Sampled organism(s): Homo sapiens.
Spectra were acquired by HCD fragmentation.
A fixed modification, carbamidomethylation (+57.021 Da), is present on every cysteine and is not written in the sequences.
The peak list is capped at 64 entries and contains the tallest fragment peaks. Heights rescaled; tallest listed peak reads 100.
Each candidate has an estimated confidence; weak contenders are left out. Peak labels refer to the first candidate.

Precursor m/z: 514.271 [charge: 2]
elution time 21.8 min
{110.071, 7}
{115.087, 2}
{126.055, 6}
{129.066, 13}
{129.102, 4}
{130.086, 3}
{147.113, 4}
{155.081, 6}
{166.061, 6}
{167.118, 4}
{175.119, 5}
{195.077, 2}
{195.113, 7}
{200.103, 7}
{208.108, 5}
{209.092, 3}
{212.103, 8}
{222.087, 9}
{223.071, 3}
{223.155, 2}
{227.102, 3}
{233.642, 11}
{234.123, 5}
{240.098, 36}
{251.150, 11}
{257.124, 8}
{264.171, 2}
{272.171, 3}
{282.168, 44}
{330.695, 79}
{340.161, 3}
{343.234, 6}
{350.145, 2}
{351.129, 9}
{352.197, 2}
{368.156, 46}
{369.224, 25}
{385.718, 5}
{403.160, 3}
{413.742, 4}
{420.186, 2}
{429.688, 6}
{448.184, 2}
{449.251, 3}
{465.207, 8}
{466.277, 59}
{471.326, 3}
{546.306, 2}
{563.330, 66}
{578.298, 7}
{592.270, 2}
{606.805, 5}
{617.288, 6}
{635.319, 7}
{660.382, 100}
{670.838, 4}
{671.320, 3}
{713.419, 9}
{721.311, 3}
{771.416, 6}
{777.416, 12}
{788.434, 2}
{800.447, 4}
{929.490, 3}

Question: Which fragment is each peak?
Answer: {"y1": 175.12, "y2": 272.17, "y3": 369.22, "y4": 466.28, "y4(2+)": 233.64, "y5": 563.33, "y5(2+)": 282.17, "y6": 660.38, "y6(2+)": 330.70, "y7": 788.43, "b2": 240.10, "b3": 368.16, "b4": 465.21, "y3-17": 352.20, "y4-17": 449.25, "y5-17": 546.31, "y7-17": 771.42, "b2-18": 222.09, "b2-17": 223.07, "b3-18": 350.15, "b3-17": 351.13, "b4-17": 448.18, "a2": 212.10, "a3": 340.16, "internal-PP-28": 167.12, "internal-PP": 195.11, "internal-QQ": 257.12}

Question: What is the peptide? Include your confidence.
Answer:
* [Gln->pyro-Glu]-QQQPPPPPR (prob. 99%)